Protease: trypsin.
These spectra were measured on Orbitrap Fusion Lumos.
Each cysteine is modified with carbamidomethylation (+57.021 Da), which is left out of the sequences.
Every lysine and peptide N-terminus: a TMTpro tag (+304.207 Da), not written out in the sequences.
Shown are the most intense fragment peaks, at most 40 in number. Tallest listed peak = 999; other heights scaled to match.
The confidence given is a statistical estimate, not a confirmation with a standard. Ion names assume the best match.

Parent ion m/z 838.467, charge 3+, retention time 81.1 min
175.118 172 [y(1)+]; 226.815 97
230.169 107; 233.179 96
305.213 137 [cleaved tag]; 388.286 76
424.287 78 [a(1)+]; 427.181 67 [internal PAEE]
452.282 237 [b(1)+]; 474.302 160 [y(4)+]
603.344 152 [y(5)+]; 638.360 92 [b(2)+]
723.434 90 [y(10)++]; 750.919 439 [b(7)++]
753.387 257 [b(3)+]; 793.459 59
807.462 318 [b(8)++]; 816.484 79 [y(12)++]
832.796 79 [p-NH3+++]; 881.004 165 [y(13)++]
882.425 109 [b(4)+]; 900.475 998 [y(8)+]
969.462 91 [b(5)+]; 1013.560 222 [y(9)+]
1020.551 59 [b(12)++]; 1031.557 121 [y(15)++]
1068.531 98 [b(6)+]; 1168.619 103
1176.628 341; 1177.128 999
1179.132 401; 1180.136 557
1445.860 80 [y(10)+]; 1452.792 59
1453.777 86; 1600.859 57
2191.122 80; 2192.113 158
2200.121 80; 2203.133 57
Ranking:
1) FWDESVKIPAEEVTVR | 0.99
Mods: only the fixed ones
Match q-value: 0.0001
Precursor neutral mass: 2512.379 Da
Stretches of unproven order: P9-E11, V13-V15